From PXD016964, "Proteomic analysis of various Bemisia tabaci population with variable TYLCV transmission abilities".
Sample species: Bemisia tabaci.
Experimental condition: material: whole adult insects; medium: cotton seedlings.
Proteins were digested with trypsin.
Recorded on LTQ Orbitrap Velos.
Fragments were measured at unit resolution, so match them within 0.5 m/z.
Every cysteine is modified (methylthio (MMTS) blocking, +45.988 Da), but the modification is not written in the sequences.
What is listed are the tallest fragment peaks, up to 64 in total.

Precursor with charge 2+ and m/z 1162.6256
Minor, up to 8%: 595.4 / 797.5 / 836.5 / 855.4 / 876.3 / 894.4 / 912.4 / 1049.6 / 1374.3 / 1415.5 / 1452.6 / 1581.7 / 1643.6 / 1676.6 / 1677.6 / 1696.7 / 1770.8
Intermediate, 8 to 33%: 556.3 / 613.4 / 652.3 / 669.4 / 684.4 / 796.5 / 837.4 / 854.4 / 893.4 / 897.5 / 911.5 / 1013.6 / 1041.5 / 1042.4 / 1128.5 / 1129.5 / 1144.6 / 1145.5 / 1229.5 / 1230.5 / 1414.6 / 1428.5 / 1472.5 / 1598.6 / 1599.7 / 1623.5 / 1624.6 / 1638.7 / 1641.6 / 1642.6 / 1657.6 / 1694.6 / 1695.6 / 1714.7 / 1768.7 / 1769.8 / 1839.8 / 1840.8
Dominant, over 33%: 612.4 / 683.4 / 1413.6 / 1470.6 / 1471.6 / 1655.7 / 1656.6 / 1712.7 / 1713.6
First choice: LGQWALGQGPSTSGSTLAPNLIR
Estimated probability: 99%
Lower-ranked matches: none in contention
Modified residues: none
Molecular formula: C102H166N30O32
Precursor mass error: +3.5 ppm
Explained intensity: 84%
Cleavages seen: 14 of 22
Observed mass: 2323.237 Da
Identified fragments:
612.4 → y5
613.4 → y5 iso1
669.4 → b6
683.4 → y6
684.4 → y6 iso1
796.5 → y7
797.5 → y7 iso1
837.4 → b8-NH3
854.4 → b8
855.4 → b8 iso1
893.4 → b9-H2O
897.5 → y8
911.5 → y19-H2O²⁺ or b9
1013.6 → y20²⁺
1041.5 → y10
1042.4 → y10 iso1
1128.5 → y11
1129.5 → y11 iso1
1229.5 → y12
1230.5 → y12 iso1
1413.6 → y14
1414.6 → y14 iso1
1452.6 → y15-H2O
1470.6 → y15
1471.6 → y15 iso1
1581.7 → y16-NH3
1598.6 → y16
1599.7 → y16 iso1
1638.7 → y17-NH3
1641.6 → b17
1642.6 → b17 iso1
1655.7 → y17
1656.6 → y17 iso1
1694.6 → b18-H2O
1695.6 → b18-H2O iso1
1712.7 → b18
1713.6 → b18 iso1
1768.7 → y18
1769.8 → y18 iso1
1839.8 → y19
1840.8 → y19 iso1